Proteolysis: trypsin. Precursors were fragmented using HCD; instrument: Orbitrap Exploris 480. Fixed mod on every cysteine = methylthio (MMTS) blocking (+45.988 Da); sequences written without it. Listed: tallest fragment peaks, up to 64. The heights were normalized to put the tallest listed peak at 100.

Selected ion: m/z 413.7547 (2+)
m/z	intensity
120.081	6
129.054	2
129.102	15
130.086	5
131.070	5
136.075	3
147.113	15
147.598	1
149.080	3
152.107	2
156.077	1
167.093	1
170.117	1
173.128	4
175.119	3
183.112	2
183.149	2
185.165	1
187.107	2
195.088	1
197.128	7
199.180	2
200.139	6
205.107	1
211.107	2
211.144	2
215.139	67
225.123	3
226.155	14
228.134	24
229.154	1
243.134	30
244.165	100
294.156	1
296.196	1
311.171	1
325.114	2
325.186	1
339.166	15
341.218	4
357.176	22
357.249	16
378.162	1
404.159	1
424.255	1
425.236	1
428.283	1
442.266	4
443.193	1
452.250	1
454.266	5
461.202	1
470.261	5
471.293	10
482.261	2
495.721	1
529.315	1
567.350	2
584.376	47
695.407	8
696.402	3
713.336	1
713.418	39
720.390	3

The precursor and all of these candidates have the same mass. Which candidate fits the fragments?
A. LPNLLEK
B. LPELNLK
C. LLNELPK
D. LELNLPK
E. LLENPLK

D, LELNLPK. Matched b and y ions per candidate: 4 for A, 4 for B, 6 for C, 8 for D and 5 for E.

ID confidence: near certain
Matched peaks: 244.165 is y2; 215.139 is a2; 584.376 is y5; 713.418 is y6; 243.134 is b2; 228.134 is internal LN; 357.176 is internal ELN; 357.249 is y3; 339.166 is internal ELN-H2O; 129.102 is y1-H2O; 147.113 is y1; 226.155 is y2-H2O; 471.293 is y4; 695.407 is y6-H2O; 200.139 is internal LN-CO; 470.261 is b4; 130.086 is y1-NH3; 454.266 is y4-NH3; 341.218 is internal LNL; 442.266 is a4; 225.123 is b2-H2O; 211.144 is internal LP; 567.350 is y5-NH3; 183.149 is internal LP-CO; 325.186 is internal NLP; 452.250 is b4-H2O